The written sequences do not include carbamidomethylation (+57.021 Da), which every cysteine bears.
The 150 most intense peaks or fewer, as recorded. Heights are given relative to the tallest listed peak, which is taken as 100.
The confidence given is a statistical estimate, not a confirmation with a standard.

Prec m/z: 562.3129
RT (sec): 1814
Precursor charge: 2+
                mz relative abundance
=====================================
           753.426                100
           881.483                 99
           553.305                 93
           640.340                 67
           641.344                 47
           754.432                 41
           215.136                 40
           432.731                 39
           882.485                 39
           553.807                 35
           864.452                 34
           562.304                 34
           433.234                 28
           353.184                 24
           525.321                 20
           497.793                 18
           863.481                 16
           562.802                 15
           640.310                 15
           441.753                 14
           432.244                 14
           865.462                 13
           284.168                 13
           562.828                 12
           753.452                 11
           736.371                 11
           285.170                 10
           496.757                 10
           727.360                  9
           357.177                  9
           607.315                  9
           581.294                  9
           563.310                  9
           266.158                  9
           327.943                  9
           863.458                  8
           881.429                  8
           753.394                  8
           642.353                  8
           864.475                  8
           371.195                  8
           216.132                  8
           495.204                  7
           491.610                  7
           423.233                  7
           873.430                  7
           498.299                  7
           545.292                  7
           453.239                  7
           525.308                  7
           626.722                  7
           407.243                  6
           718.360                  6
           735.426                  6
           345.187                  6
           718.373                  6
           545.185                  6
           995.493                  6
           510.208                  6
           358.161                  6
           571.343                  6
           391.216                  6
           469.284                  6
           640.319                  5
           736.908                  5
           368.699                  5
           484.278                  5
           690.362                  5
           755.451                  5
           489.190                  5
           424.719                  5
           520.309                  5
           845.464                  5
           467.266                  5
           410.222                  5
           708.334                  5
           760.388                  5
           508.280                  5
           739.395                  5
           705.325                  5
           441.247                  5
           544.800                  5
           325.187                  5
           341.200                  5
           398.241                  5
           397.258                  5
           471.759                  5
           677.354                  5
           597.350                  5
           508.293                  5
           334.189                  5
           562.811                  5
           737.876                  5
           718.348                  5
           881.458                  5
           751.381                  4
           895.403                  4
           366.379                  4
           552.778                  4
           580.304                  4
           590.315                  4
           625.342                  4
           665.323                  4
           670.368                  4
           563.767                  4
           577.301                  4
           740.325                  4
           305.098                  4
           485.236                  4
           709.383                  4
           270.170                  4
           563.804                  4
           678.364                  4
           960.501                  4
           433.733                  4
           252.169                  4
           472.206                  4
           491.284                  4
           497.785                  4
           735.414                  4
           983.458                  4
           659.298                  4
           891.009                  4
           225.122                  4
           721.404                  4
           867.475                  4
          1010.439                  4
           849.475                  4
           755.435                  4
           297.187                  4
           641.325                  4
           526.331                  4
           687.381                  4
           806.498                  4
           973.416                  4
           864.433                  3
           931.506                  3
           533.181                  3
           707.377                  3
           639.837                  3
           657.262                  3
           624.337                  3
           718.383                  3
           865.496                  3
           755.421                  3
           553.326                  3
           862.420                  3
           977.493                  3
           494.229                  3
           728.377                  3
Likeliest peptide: EIQLDQLHK
Estimated confidence: 99%
Could also be: n/a
Intensity explained: 55%
Bond coverage: 8 of 8
Protein: Butyrate:acetyl-CoA coenzyme A-transferase (NEF87_002049, A0ABY6HTJ0)
Location: 20-28
Observed mass: 1122.611 Da
Order not fixed by the main ion series: none
Fragment assignments:
* 284.168 = y2 +HK
* 397.258 = y3 +L
* 525.308 = y4 +Q
* 640.340 = y5 +D
* 753.426 = y6 +L
* 881.483 = y7 +Q
* 441.247 = y7^2+
* 497.785 = y8^2+ +I
* 371.195 = b3 +EIQ
* 484.278 = b4 +L
* 727.360 = b6 +DQ
* 977.493 = b8 +LH
* 508.293 = y4-17
* 735.426 = y6-18
* 368.699 = y6-17^2+
* 863.481 = y7-18
* 864.452 = y7-17
* 432.244 = y7-18^2+
* 432.731 = y7-17^2+
* 225.122 = b2-18
* 353.184 = b3-18
* 581.294 = b5-18
* 215.136 = a2
* 553.305 = p-18^2+
* 357.177 = int. QLD
* 485.236 = int. QLDQ
* 433.234 = y7-17^2+ iso1
* 433.733 = y7-17^2+ iso2
* 553.807 = p-18^2+ iso1
* 641.344 = y5 iso1
* 642.353 = y5 iso2
* 754.432 = y6 iso1
* 755.435 = y6 iso2
* 865.462 = y7-17 iso1
* 882.485 = y7 iso1

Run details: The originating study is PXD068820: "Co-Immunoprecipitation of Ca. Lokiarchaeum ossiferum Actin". Sample: Candidatus Lokiarchaeum ossiferum. Experimental condition: material: formaldehyde-crosslinked cell lysate; treatment: anti-Lokiactin antibody pull-down; extract: immunoprecipitation, on-bead digest. Enzyme used for proteolysis: trypsin. The instrument was timsTOF HT.